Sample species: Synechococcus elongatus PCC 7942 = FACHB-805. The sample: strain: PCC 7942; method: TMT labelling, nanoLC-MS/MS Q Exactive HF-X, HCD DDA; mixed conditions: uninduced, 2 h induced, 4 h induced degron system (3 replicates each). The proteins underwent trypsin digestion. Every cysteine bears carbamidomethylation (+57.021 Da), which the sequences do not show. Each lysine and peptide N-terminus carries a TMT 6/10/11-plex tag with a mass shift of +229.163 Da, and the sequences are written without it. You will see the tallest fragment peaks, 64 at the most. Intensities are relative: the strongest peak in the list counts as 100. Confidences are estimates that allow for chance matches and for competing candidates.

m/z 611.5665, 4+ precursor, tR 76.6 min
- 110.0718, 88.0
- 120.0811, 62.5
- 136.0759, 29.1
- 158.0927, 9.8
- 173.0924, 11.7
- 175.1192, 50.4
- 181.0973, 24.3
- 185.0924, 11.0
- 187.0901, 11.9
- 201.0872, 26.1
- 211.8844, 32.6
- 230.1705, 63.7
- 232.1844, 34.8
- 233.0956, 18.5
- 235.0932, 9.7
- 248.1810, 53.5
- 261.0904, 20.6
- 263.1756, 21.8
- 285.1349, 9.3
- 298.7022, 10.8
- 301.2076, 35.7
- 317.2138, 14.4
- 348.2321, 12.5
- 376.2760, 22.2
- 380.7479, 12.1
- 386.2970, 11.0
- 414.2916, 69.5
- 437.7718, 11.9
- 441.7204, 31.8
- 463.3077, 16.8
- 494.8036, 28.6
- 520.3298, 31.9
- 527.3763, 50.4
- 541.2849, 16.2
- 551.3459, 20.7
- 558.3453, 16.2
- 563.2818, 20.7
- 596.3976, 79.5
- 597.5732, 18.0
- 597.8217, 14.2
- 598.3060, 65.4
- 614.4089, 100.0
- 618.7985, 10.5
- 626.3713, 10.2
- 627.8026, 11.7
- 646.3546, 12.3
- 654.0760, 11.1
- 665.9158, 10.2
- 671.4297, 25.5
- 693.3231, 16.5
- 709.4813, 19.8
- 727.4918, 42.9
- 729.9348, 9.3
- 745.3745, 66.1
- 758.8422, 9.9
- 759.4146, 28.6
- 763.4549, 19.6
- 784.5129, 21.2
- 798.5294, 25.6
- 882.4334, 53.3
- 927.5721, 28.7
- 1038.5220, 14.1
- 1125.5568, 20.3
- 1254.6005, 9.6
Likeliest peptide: AIISLAEMMESGVHFGHQTR - very high
PTMs: only the fixed ones | Molecular formula: C103[13C]4H172N29[15N]O31S2 | Mass error: +0.7 ppm | Explained intensity: 67% | Cleavages seen: 16 of 19 | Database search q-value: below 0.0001 | Measured neutral mass: 2442.237 Da
What each peak is:
- imm. H, 110.0718
- imm. F, 120.0811
- y1-17, 158.0927
- int. AE-28, 173.0924
- y1, 175.1192
- y4^3, 181.0973
- int. AE, 201.0872
- cleaved tag, 230.1705
- int. EM-28, 233.0956
- int. EM, 261.0904
- int. HF, 285.1349
- b1, 301.2076
- a2, 386.2970
- b2, 414.2916
- y7^2, 441.7204
- b3, 527.3763
- y4, 541.2849
- y10^2, 563.2818
- b4-18, 596.3976
- y5, 598.3060
- b4, 614.4089
- y11-18^2, 618.7985
- y11^2, 627.8026
- y12^2, 693.3231
- b5-18, 709.4813
- b5, 727.4918
- y6, 745.3745
- y13^2, 758.8422
- b6, 798.5294
- y7, 882.4334
- b7, 927.5721
- y9, 1038.5220
- y10, 1125.5568
- y11, 1254.6005